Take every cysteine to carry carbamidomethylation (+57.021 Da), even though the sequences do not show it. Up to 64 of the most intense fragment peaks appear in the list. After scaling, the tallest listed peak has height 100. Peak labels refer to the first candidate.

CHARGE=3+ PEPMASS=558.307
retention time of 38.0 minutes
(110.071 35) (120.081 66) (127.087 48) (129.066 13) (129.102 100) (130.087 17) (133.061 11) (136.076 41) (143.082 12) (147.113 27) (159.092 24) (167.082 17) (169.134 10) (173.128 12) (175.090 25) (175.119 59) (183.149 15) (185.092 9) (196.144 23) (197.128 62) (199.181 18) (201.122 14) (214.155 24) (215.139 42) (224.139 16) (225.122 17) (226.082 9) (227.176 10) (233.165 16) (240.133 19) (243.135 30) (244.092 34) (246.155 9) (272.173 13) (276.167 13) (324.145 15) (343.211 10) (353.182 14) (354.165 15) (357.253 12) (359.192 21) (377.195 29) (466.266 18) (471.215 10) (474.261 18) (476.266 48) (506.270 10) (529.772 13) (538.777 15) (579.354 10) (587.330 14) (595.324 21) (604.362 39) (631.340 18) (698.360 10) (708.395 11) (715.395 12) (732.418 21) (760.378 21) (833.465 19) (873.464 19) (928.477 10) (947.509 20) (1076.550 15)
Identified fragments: 175.119 y(1)+, 246.155 y(2)+, 377.195 y(3)+, 476.266 y(4)+, 604.362 y(5)+, 732.418 y(6)+, 833.465 y(7)+, 947.509 y(8)+, 474.261 y(8)++, 1076.550 y(9)+, 538.777 y(9)++, 595.324 y(10)++, 587.330 y(5)-NH3+, 715.395 y(6)-NH3+, 529.772 y(9)-H2O++, 224.139 b(2)-H2O+, 225.122 b(2)-NH3+, 353.182 b(3)-H2O+, 354.165 b(3)-NH3+, 466.266 b(4)-H2O+, 579.354 b(5)-H2O+, 708.395 b(6)-H2O+, 214.155 a(2)+
Best match: QLELLENTQKVMAR, probability 99%
Mods: none; Explained intensity: 34%; Cleavages seen: 10 of 13

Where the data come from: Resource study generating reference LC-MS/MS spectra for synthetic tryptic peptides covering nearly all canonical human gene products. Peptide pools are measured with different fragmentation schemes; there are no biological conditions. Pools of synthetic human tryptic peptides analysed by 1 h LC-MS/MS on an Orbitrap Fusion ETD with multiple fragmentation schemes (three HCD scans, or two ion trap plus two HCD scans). Recorded for this sample: run type: standard. Fragmentation type: HCD. The sample consists of synthetic peptides.